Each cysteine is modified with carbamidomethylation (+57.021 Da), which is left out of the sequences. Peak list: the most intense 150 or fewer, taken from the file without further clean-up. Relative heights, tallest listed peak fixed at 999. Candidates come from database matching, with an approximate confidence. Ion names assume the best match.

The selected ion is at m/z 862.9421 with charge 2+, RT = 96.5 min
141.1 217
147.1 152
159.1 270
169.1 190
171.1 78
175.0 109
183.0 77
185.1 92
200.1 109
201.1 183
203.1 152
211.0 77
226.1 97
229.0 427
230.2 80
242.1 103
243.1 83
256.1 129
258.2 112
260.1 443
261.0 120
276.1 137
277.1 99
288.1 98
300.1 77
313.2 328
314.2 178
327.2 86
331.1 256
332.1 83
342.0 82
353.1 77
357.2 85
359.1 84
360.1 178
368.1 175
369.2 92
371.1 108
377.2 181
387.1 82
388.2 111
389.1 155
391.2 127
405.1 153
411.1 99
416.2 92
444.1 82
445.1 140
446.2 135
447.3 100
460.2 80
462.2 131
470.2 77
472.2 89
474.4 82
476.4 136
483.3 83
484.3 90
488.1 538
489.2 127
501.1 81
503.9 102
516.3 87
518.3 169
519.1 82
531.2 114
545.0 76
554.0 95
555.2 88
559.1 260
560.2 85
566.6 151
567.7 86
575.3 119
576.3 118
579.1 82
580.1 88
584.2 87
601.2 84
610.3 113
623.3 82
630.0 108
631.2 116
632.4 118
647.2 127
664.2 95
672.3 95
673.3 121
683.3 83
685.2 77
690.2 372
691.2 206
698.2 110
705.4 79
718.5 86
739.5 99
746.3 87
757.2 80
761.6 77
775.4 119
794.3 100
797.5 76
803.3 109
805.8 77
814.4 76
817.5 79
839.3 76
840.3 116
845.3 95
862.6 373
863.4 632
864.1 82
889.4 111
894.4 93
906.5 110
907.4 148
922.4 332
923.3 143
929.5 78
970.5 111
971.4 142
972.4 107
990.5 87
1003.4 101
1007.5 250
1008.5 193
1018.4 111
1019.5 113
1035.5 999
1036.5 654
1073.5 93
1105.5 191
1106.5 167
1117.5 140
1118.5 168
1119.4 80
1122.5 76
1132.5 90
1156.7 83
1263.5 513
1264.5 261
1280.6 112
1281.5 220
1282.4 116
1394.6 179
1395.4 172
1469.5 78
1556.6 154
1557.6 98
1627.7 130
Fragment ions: 203.1: y2 +AI, 331.1: y3 +Q, 462.2: y4 +M, 690.2: y6 +PM, 803.3: y7 +L, 242.1: b2 +KI, 371.1: b3 +E, 518.3: b4 +F, 647.2: b5 +E, 775.4: b6 +Q, 922.4: b7 +F, 1035.5: b8 +L, 1132.5: b9 +P, 1263.5: b10 +M, 1394.6: b11 +M, 797.5: b13++ +QA, 185.1: y2-H2O, 313.2: y3-H2O, 444.1: y4-H2O, 353.1: b3-H2O, 501.1: b4-NH3, 757.2: b6-H2O, 691.2: y6 isotope, 923.3: b7 isotope, 1036.5: b8 isotope, 1264.5: b10 isotope, 1395.4: b11 isotope
Suggested sequence: KIEFEQFLPMMQAI
ID confidence: secure
Explained intensity: 28%; Protein: Myosin light chain 1/3, skeletal muscle isoform (MYL1, P05976); Protein's organism: Homo sapiens; Peptide ends: one end was not made by the enzyme

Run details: Origin (species): Homo sapiens. Experimental condition: material: skeletal muscle biopsy; clinical group: healthy (no neuromuscular disorder); extract: whole tissue protein lysate, tryptic digest. Protease for the digest: trypsin. Instrument: Orbitrap Fusion Lumos (fragmentation by HCD). Fragments were measured at unit resolution, so match them within 0.5 m/z.